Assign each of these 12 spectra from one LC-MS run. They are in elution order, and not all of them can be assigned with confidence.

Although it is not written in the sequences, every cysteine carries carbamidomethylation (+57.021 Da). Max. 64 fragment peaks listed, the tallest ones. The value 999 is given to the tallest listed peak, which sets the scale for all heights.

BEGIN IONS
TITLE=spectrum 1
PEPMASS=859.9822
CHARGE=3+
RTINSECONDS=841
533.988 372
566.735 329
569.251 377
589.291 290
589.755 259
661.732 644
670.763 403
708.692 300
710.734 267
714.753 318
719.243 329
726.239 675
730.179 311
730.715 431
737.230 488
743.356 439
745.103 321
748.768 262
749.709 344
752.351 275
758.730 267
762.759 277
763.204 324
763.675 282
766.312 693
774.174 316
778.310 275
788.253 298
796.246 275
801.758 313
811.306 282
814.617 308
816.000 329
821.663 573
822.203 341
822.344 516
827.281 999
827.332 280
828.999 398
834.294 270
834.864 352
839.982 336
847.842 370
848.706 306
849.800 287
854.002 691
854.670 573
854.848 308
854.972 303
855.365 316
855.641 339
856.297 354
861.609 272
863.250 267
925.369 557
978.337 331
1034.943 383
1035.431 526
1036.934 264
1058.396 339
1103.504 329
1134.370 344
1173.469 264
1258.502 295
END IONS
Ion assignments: {"925.369": "y9", "661.732": "b11^2+", "719.243": "b12^2+", "762.759": "b13^2+", "827.281": "b14^2+", "710.734": "b12-17^2+"}
Ranking:
- WKAEGHS[Phospho]DDESDSEGSDSESTSR (very low)
- WKAEGHSDDES[Phospho]DSEGSDSESTSR (very low)

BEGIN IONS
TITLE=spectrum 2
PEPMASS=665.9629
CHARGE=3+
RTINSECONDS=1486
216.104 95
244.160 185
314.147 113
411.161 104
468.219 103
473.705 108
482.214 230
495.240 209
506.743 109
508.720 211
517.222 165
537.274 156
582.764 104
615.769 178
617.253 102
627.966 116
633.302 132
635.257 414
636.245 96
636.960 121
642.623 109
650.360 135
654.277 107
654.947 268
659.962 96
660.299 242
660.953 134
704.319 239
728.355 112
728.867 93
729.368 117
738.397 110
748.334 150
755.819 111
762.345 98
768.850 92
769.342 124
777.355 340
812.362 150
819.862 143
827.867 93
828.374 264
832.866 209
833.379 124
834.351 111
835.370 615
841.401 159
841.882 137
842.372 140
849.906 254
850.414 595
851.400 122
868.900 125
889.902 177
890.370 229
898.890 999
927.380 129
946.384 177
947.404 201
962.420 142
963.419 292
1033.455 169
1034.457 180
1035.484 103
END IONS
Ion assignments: {"411.161": "y3", "635.257": "y5", "748.334": "y6", "835.370": "y7", "963.419": "y8", "482.214": "y8^2+", "1034.457": "y9", "777.355": "y13^2+", "841.882": "y14^2+", "898.890": "y15^2+", "314.147": "b3", "833.379": "b7", "962.420": "b8", "1033.455": "b9", "537.274": "y5-98", "617.253": "y5-18", "650.360": "y6-98", "946.384": "y8-17", "473.705": "y8-17^2+", "728.355": "y13-98^2+", "768.850": "y13-17^2+", "832.866": "y14-18^2+", "849.906": "y15-98^2+", "889.902": "y15-18^2+", "890.370": "y15-17^2+", "508.720": "b9-17^2+", "615.769": "b11-18^2+", "827.867": "b15-98^2+", "633.302": "precursor-98^3+", "659.962": "precursor-18^3+", "660.299": "precursor-17^3+"}
Ranking:
- AQNEFKDEAQSLSHS[Phospho]PK (high)
Share of listed intensity explained: 57% | Protein match: PDZ domain-containing protein 8 (PDZD8, Q8NEN9) | Position in protein: 507-523

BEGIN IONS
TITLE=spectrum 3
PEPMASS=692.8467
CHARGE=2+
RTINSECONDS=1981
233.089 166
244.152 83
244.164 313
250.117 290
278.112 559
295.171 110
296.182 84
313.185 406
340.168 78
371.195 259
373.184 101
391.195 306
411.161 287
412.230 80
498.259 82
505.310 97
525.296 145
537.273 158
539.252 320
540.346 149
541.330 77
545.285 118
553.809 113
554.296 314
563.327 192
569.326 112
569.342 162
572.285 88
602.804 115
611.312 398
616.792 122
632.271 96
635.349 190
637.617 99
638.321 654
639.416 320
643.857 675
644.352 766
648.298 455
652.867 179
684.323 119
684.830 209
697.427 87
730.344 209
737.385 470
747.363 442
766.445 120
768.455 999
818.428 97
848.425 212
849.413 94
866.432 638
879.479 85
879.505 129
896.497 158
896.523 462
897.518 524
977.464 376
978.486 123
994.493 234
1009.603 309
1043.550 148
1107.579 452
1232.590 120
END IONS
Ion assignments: {"244.164": "y2", "411.161": "y3", "539.252": "y4", "638.321": "y5", "737.385": "y6", "866.432": "y7", "994.493": "y8", "1107.579": "y9", "554.296": "y9^2+", "611.312": "y10^2+", "278.112": "b2", "391.195": "b3", "648.298": "b5", "747.363": "b6", "313.185": "y3-98", "540.346": "y5-98", "639.416": "y6-98", "768.455": "y7-98", "848.425": "y7-18", "849.413": "y7-17", "896.523": "y8-98", "977.464": "y8-17", "1009.603": "y9-98", "545.285": "y9-18^2+", "602.804": "y10-17^2+", "373.184": "b3-18", "730.344": "b6-17", "1043.550": "b9-98", "250.117": "a2", "643.857": "precursor-98^2+", "684.323": "precursor-17^2+", "644.352": "precursor-98^2+ isotope", "897.518": "y8-98 isotope"}
Ranking:
- YNLQEVVKS[Phospho]PK (high)
Share of listed intensity explained: 76% | Protein match: THUMP domain-containing protein 1 (THUMPD1, Q9NXG2) | Position in protein: 262-272

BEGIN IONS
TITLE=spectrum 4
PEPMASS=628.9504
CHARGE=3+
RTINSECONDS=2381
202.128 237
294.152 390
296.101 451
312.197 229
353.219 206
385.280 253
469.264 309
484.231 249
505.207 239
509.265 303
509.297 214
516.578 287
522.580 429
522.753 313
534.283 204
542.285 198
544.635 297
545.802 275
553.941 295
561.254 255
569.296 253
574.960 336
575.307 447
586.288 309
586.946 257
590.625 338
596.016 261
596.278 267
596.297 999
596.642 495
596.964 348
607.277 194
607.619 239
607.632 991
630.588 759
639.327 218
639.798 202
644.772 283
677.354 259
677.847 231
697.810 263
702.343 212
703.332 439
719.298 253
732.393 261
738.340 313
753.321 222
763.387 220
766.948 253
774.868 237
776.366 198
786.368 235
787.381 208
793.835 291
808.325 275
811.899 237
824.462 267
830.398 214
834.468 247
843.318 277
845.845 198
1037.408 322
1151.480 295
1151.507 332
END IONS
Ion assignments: {"703.332": "y5", "639.798": "y10^2+", "296.101": "b2", "607.277": "b5", "542.285": "y4-64", "786.368": "y6-64", "738.340": "y12-17^2+", "469.264": "b9-98^2+", "509.265": "b9-18^2+", "596.297": "precursor-98^3+", "607.632": "precursor-64^3+"}
Ranking:
- KS[Phospho]PTLLEVSM[Oxidation]PHFM[Oxidation]R (low)

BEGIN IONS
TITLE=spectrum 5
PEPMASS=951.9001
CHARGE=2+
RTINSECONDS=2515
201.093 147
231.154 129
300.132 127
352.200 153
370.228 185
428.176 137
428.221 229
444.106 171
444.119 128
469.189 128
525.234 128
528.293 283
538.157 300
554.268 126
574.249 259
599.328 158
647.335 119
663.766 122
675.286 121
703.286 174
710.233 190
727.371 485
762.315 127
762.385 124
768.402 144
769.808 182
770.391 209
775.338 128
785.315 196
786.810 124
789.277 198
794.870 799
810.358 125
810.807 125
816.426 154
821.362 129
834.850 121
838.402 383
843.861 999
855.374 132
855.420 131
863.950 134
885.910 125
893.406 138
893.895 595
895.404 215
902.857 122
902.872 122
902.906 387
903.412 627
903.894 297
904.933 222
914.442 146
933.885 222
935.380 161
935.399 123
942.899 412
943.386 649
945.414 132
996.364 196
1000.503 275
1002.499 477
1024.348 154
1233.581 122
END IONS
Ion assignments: {"428.221": "y4", "727.371": "y7", "855.420": "y8", "1002.499": "y9", "843.861": "y15^2+", "838.402": "y8-17", "786.810": "y14-17^2+", "794.870": "y15-98^2+", "834.850": "y15-18^2+", "902.906": "precursor-98^2+", "942.899": "precursor-18^2+", "943.386": "precursor-17^2+", "903.412": "precursor-98^2+ isotope"}
Ranking:
- ESPGSS[Phospho]EFFQEAVSHGK (low)
- ESPGS[Phospho]SEFFQEAVSHGK (very low)
Protein match: Mesoderm induction early response protein 1 (MIER1, Q8N108) | Position in protein: 487-503

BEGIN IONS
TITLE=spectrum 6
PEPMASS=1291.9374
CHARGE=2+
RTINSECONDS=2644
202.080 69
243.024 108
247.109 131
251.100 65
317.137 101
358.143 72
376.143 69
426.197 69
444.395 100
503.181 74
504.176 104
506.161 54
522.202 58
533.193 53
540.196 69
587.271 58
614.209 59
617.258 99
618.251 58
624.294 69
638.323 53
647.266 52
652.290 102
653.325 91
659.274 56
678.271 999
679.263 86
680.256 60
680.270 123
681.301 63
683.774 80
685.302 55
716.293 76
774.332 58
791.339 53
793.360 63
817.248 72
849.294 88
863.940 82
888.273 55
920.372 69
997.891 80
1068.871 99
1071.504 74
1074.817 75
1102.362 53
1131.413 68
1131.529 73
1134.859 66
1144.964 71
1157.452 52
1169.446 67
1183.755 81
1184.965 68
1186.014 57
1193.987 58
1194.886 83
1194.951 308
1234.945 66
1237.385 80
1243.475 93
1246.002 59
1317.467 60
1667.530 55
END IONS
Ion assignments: {"678.271": "y5", "791.339": "y6", "202.080": "b2", "376.143": "b4", "652.290": "b6", "1102.362": "b10-18", "624.294": "a6"}
Ranking:
- SNSSYLGS[Phospho]DEM[Oxidation]GS[Phospho]GDELPCDMR (medium)

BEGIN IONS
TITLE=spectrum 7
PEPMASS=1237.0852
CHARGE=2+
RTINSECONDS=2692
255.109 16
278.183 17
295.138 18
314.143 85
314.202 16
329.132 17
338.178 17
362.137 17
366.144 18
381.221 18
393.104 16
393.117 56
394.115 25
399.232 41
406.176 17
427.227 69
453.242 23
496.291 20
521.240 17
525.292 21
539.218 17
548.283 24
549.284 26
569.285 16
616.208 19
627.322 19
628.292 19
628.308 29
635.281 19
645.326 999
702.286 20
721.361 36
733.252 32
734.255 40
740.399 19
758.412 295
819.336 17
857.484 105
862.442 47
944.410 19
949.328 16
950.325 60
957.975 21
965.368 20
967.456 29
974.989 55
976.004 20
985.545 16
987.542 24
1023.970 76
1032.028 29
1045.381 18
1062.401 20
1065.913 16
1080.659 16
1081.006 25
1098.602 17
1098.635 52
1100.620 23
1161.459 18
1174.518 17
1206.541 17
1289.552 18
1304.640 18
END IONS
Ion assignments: {"548.283": "y5", "645.326": "y6", "758.412": "y7", "857.484": "y8", "985.545": "y9", "1098.635": "y10", "1023.970": "y18^2+", "314.143": "b3", "427.227": "b4", "819.336": "b7", "627.322": "y6-18", "628.308": "y6-17", "740.399": "y7-18", "862.442": "y16-98^2+", "974.989": "y18-98^2+", "721.361": "b7-98", "399.232": "a4", "393.117": "int(PQS[Phospho])", "453.242": "int(QNLP)", "733.252": "int(PQS[Phospho]PEN)"}
Ranking:
- AQNLPQS[Phospho]PENTDLQVIPGSQTR (fairly high)
Share of listed intensity explained: 70% | Protein match: Metal transporter CNNM3 (CNNM3, Q8NE01) | Position in protein: 655-676

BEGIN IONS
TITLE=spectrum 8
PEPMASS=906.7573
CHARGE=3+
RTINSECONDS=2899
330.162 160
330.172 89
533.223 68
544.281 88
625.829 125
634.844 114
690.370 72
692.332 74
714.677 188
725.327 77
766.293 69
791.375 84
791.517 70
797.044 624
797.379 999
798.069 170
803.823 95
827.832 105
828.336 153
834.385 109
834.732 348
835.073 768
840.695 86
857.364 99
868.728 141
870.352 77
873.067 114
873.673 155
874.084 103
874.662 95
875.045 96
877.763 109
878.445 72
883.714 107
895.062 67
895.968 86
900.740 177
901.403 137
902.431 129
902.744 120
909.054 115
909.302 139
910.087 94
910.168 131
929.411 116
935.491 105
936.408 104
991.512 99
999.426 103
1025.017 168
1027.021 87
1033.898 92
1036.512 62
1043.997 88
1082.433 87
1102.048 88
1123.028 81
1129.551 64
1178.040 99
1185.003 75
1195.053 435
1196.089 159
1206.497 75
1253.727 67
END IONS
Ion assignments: {"935.491": "y8", "895.968": "y15^2+", "1025.017": "y17^2+", "1195.053": "y19^2+", "834.732": "y20^3+", "330.162": "b3", "874.084": "precursor-98^3+", "900.740": "precursor-18^3+", "835.073": "y20^3+ isotope"}
Ranking:
- SELPY[Phospho]EELWLEEGKPSHQPLTR (low)

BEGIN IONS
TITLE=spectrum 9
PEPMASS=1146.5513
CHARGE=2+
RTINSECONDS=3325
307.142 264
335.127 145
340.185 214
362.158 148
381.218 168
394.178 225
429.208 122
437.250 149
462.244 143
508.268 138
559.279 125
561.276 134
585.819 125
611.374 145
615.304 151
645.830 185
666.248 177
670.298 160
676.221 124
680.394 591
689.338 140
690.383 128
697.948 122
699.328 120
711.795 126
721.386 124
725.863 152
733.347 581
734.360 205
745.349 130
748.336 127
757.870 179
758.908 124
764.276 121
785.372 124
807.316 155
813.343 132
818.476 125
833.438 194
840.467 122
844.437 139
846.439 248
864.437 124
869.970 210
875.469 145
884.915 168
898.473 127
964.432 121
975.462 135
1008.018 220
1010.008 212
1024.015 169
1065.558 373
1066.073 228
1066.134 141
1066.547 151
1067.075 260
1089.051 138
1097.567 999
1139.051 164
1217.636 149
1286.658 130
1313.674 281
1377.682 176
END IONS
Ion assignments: {"307.142": "y2", "394.178": "y3", "733.347": "y6", "846.439": "y7", "1377.682": "y12", "689.338": "y12^2+", "757.870": "y13^2+", "1313.674": "y12-64", "898.473": "y16-18^2+", "381.218": "b4-98", "680.394": "b7-98", "844.437": "b16-98^2+", "1097.567": "precursor-98^2+", "340.185": "int(LPE)", "437.250": "int(SLVH)"}
Ranking:
- LS[Phospho]PTSLVHPVM[Oxidation]STLPELSCK (low)
- LSPT[Phospho]SLVHPVM[Oxidation]STLPELSCK (very low)
- LSPTS[Phospho]LVHPVM[Oxidation]STLPELSCK (very low)
Protein match: LIM domain-containing protein 1 (LIMD1, Q9UGP4) | Position in protein: 383-402

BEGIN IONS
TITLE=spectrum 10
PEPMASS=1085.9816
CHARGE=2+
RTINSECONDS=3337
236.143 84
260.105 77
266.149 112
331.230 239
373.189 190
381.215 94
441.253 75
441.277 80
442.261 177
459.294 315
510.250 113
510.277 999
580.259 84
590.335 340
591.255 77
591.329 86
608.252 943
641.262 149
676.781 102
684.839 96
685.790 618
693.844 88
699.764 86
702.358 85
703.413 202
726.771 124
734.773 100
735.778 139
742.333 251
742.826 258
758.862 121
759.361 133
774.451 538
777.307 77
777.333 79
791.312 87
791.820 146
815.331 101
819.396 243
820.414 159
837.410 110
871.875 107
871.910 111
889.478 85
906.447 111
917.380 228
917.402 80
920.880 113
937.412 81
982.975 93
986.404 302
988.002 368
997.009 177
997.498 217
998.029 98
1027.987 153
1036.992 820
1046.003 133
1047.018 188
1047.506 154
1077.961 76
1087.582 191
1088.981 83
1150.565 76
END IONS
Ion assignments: {"331.230": "y3", "459.294": "y4", "590.335": "y5", "703.413": "y6", "774.451": "y7", "889.478": "y8", "1087.582": "y10", "441.253": "b5", "608.252": "b6", "917.380": "b9", "734.773": "b14^2+", "791.312": "b15^2+", "920.880": "b17^2+", "441.277": "y4-18", "442.261": "y4-17", "676.781": "y12-17^2+", "684.839": "y13-98^2+", "510.277": "b6-98", "819.396": "b9-98", "986.404": "b10-98", "685.790": "b14-98^2+", "742.333": "b15-98^2+", "871.875": "b17-98^2+", "580.259": "a6", "1036.992": "precursor-98^2+", "260.105": "int(MQ)", "373.189": "int(LMQ)", "791.820": "b15^2+ isotope"}
Ranking:
- GAGVRS[Phospho]PPDS[Phospho]PTDALMQLAK (high)
Share of listed intensity explained: 63% | Protein match: Isoform 2 of Talin-1 (TLN1, Q9Y490-2) | Position in protein: 671-690

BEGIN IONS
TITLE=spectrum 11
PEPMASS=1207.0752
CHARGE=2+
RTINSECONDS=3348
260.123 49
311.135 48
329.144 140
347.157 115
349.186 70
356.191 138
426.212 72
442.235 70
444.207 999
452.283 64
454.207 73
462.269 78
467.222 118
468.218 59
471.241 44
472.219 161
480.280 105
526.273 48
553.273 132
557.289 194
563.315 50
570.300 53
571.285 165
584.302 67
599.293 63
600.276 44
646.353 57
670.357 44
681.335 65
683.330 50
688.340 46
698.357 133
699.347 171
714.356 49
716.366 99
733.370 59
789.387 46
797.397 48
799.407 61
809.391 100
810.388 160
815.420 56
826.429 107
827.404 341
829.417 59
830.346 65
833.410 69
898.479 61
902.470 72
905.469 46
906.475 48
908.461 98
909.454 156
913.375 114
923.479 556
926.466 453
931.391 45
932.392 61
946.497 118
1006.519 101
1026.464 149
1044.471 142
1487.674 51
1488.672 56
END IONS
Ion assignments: {"260.123": "y3", "347.157": "y4", "444.207": "y5", "557.289": "y6", "826.429": "y9", "923.479": "y10", "1487.674": "y15", "472.219": "b4", "571.285": "b5", "699.347": "b6", "827.404": "b7", "926.466": "b8", "329.144": "y4-18", "905.469": "y10-18", "454.207": "b4-18", "553.273": "b5-18", "681.335": "b6-18", "809.391": "b7-18", "908.461": "b8-18", "909.454": "b8-17", "799.407": "a7", "898.479": "a8", "356.191": "int(VQQ)", "480.280": "int(PPATL)", "906.475": "y10-18 isotope", "1488.672": "y15 isotope"}
Ranking:
- EVGWVQQVPNATT[Phospho]PPATLPSSGP (fairly high)
- EVGWVQQVPNAT[Phospho]TPPATLPSSGP (very low)
Share of listed intensity explained: 62% | Protein match: Cytoglobin (CYGB, Q8WWM9) | Position in protein: 168-190

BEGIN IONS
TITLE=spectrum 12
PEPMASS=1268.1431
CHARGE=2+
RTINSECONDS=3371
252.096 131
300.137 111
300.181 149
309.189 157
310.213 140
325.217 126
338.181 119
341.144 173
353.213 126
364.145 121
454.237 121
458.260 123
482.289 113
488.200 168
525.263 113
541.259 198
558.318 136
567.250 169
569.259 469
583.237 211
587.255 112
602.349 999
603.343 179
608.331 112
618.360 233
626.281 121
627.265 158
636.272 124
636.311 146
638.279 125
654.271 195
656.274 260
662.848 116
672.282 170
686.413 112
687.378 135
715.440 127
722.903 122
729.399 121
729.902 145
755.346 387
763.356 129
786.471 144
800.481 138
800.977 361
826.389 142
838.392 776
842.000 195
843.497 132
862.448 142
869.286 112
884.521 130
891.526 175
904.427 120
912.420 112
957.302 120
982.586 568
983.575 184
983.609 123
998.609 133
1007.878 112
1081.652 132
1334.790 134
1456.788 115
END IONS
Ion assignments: {"602.349": "y6", "715.440": "y7", "786.471": "y8", "982.586": "y10", "1334.790": "y14", "800.481": "y17^2+", "341.144": "b4", "569.259": "b6", "755.346": "b8", "842.000": "y18-98^2+", "891.526": "y19-98^2+", "638.279": "b7-18", "838.392": "b9-98", "541.259": "a6", "310.213": "int(LPV)"}
Ranking:
- DPAGDISVT[Phospho]PPAPAALPVALPTVASK (fairly high)
Share of listed intensity explained: 40% | Protein match: InaD-like protein (PATJ, Q8NI35) | Position in protein: 327-352

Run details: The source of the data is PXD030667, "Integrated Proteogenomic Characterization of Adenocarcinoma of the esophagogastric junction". Organism of origin: Homo sapiens. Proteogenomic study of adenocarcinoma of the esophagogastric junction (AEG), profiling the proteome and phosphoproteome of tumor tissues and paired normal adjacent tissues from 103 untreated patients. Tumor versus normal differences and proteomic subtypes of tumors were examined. Digest: trypsin. Analysis was carried out on autoflex.